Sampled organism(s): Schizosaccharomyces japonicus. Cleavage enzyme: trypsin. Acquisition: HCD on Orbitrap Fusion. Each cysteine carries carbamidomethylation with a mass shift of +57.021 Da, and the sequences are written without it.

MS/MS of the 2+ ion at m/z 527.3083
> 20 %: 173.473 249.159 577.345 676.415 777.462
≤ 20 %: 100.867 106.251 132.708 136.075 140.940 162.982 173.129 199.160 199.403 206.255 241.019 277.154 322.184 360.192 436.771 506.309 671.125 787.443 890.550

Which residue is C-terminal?
R, arginine.

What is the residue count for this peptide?
9 residues in total.

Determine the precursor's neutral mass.
1052.602 Da. Working: subtract the proton mass 1.00728 from the m/z, then multiply by 2.

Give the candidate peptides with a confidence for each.
YLTVAALFR (0.99)

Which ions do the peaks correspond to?
imm(Y) = 136.075; a2 = 249.159; b2 = 277.154; y2 = 322.184; b3-H2O = 360.192; y8-H2O 2+ = 436.771; y4 = 506.309; y5 = 577.345; y6 = 676.415; y7 = 777.462; y8 = 890.550

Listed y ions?
y2, y4, y5, y6, y7 and y8.

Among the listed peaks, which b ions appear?
b2.

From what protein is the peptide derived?
Tubulin beta chain (nda3, B6K5M7), residues 310 to 318.